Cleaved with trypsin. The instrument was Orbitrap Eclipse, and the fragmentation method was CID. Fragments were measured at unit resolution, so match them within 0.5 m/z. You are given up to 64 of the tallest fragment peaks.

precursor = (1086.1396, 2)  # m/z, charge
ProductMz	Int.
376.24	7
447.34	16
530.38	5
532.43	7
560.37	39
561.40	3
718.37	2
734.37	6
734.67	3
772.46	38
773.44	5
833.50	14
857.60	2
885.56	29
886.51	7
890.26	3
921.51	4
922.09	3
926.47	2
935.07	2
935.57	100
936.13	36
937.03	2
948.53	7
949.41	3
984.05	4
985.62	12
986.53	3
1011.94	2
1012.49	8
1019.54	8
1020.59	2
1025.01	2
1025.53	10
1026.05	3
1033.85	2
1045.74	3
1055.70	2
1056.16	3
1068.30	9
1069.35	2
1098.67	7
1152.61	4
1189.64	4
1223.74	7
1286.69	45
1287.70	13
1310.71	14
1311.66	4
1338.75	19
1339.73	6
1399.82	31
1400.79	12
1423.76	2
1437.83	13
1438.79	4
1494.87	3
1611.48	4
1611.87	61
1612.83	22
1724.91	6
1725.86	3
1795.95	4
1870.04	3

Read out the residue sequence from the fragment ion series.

A neutral mass of 2170.265 Da follows from the precursor at m/z 1086.1396 with charge 2+.

y ions: C-terminus first, starting mass water plus a proton (19.018):
y 734.37: +715.35 = a gap (residues unknown)
y 833.50: +99.13 = V
y 948.53: +115.03 = D
y 1019.54: +71.01 = A
y 1189.64: +170.10 = a gap consistent with A + V, or G + L/I
y 1286.69: +97.05 = P
y 1399.82: +113.13 = L/I
y 1611.87: +212.05 = a gap consistent with D + P, or L/I + V
y 1724.91: +113.04 = L/I
y 1795.95: +71.04 = A
Spacing between the final y ion and MH+: 375.32 = A with the terminal +304.21

b series, read from the N-terminus, starting from a proton (1.007):
b1 376.24: +375.23 = A with the terminal +304.21
b2 447.34: +71.10 = A
b3 560.37: +113.03 = L/I
b5 772.46: +212.09 = a gap consistent with D + P, or L/I + V
b6 885.56: +113.10 = L/I
b 1152.61: +267.05 = a gap (residues unknown)
b 1223.74: +71.13 = A
b 1338.75: +115.01 = D
b 1437.83: +99.08 = V
b 1870.04: +432.21 = K(+304.21)
Subtract the last b ion from the whole peptide (MH+, less water): 283.22 = a gap consistent with P + W

The steps fix [TMTpro]-AAL[212.09]LP[170.10]ADVK[TMTpro][283.22], where a mass stands for residues that they leave open. L is written for L/I.

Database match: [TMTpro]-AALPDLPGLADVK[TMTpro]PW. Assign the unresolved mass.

Gap 212.09 -> PD (212.080)
Gap 170.10 -> GL (170.106)
Gap 283.22 -> PW (283.132)
Peptide mass: 2170.265 Da (calculated).

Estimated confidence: 0.99
Peak identities:
- 734.37: y3
- 833.50: y4
- 948.53: y5
- 1019.54: y6
- 1189.64: y8
- 1286.69: y9
- 1399.82: y10
- 1611.87: y12
- 1724.91: y13
- 1795.95: y14
- 376.24: b1
- 447.34: b2
- 560.37: b3
- 772.46: b5
- 885.56: b6
- 1152.61: b9
- 1223.74: b10
- 1338.75: b11
- 1437.83: b12
- 1870.04: b13
- 935.57: b13(2+)
- 984.05: b14(2+)
- 532.43: a3
- 857.60: a6
- 1310.71: a11
- 561.40: b3 M+1
- 773.44: b5 M+1
- 886.51: b6 M+1
- 949.41: y5 M+1
- 1020.59: y6 M+1
- 1287.70: y9 M+1
- 1339.73: b11 M+1
- 1400.79: y10 M+1
- 1438.79: b12 M+1
- 1612.83: y12 M+1
- 1725.86: y13 M+1